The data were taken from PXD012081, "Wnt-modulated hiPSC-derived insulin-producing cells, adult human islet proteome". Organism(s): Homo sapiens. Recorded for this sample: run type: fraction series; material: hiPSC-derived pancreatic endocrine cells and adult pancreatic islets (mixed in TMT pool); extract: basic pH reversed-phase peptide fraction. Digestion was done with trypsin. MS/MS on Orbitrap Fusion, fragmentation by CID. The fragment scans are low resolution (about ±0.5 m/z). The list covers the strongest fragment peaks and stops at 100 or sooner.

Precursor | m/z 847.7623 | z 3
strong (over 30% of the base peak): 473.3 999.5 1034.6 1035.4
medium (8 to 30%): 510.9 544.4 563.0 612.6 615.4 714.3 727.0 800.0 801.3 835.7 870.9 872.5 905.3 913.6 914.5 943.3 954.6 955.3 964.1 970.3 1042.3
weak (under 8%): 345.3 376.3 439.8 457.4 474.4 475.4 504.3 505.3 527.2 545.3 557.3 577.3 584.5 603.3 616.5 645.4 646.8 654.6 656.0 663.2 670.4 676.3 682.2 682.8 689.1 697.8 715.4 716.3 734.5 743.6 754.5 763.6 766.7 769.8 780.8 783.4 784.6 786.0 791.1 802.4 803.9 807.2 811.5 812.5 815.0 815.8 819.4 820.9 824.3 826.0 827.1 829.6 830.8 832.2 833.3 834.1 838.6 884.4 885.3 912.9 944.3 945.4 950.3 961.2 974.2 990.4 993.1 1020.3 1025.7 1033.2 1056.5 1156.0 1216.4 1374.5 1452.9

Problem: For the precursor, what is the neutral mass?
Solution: 2540.265 Da, where the mass equals 3 times (m/z − 1.00728).

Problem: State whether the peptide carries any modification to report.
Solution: Yes, list a TMT 6/10/11-plex tag on the N-terminus and carbamidomethylation on C12.

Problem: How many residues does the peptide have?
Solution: Number of residues: 24.

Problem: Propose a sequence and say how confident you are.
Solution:
1. (tmt)-DPDIHAAAFGTC(cam)LAASVAAPGSGR	secure

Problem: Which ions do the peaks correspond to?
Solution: 376.3: y4, 473.3: y5, 474.4: y5 iso1, 510.9: b8++, 544.4: y6, 545.3: y6 iso1, 557.3: b3, 615.4: y7, 616.5: y7 iso1, 670.4: b4, 714.3: y8, 715.4: y8 iso1, 783.4: y9-H2O, 800.0: b13++, 801.3: y9, 802.4: y9 iso1, 835.7: b14++, 870.9: b15++, 872.5: y10, 905.3: b16-H2O++, 914.5: b16++, 943.3: y11, 944.3: y11 iso1, 955.3: b17-H2O++, 964.1: b17++, 993.1: y21++, 999.5: b18++, 1035.4: b19++, 1056.5: y12